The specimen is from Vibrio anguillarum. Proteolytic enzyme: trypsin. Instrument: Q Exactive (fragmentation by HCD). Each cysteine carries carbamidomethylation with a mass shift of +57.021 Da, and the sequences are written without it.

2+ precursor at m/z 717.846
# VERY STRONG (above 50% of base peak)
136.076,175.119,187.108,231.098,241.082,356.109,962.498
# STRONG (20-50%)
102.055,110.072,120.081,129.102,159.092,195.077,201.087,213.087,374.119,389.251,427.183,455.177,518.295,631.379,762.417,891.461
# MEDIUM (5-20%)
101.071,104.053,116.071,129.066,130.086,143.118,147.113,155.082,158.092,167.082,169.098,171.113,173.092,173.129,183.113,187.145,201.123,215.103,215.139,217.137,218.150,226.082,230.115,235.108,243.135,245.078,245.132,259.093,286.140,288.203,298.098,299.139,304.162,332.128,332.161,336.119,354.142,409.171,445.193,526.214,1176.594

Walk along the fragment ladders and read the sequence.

The precursor is at m/z 717.846, its charge is 2+, and its neutral mass is 1433.677 Da.

y-ion ladder, read starting at the C-terminus, from H2O plus a proton (19.018):
y1 175.119: +156.101 = R
y2 288.203: +113.084 = L/I
y3 389.251: +101.048 = T
y4 518.295: +129.044 = E
y5 631.379: +113.084 = L/I
y6 762.417: +131.038 = M
y7 891.461: +129.044 = E
y8 962.498: +71.037 = A
y10 1176.594: +214.096 = a gap that may be D + V (this step gives no order)
The last y ion falls 258.09 short of MH+, which corresponds to maybe E + E

Take a proton (1.007) as the start and read the b series from the N-terminus:
b2 259.093: +258.086 = maybe E + E
b3 374.119: +115.026 = D

Between the cleavages of b 374.119 and y 962.498, by the precursor mass: 99.07 = V

So far the sequence reads {258.086}DVAEMLETLR, with masses in place of the unread parts. I and L are not distinguished.

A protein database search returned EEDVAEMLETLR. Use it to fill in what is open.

The gap of 258.086 is EE, calculated 258.085.
Peptide mass: 1433.671 Da (calculated).

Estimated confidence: 99%
Peaks accounted for: a1 102.055 | Imm-M 104.053 | internal VA-CO 143.118 | y1-NH3 158.092 | internal VA 171.113 | internal AE-CO 173.092 | y1 175.119 | internal DV-CO 187.108 | internal TL-CO 187.145 | internal AE 201.087 | internal DV 215.103 | internal TL 215.139 | internal ML-CO 217.137 | a2 231.098 | b2-H2O 241.082 | internal LE 243.135 | internal ED 245.078 | internal ML 245.132 | b2 259.093 | internal DVA 286.140 | y2 288.203 | internal AEM 332.128 | b3-H2O 356.109 | b3 374.119 | y3 389.251 | b4-H2O 455.177 | y4 518.295 | b5-H2O 526.214 | y5 631.379 | y6 762.417 | y7 891.461 | y8 962.498 | y10 1176.594